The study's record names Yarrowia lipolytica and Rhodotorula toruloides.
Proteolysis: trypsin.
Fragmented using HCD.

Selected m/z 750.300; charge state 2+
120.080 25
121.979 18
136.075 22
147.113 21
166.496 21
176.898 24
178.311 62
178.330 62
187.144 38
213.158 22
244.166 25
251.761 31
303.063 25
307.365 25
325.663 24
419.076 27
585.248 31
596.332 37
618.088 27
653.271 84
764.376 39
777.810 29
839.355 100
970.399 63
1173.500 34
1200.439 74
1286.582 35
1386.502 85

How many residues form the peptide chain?
11 residues.

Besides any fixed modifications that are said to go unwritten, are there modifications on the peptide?
Yes. Modification list: N-ethylmaleimide on C9.

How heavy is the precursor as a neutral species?
(m/z − 1.00728) × 2 = 1498.585 Da.

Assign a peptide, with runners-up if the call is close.
LGEDDMWYC[Nethylmaleimide]SR [99%]

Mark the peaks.
immonium Y = 136.075, y4 = 653.271, y5 = 839.355, y6 = 970.399, y8 = 1200.439, y10 = 1386.502

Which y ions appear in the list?
y4, y5, y6, y8 and y10.

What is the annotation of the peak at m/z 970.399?
The peak at m/z 970.399 comes from y6, that is, the last 6 residues (MWYCSR), charge 1+.